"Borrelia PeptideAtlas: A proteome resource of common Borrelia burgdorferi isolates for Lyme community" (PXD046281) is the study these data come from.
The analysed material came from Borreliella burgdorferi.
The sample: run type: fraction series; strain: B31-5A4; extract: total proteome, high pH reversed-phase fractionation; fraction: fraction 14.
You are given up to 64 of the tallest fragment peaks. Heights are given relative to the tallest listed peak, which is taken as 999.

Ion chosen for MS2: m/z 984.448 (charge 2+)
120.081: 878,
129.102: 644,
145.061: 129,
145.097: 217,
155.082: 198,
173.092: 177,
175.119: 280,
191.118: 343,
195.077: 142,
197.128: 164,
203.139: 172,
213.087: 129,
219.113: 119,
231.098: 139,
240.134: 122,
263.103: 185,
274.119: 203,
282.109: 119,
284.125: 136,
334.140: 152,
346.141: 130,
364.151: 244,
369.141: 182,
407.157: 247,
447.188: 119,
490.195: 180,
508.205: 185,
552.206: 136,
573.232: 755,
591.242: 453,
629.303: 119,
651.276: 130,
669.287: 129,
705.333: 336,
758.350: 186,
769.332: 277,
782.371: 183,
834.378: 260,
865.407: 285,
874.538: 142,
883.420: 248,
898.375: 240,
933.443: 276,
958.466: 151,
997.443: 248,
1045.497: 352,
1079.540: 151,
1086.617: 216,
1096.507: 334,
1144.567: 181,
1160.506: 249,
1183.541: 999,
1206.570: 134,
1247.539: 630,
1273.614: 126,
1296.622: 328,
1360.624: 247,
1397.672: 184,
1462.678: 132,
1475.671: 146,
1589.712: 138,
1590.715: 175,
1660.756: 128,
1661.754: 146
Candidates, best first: no reliable match
Neutral mass: 1966.881 Da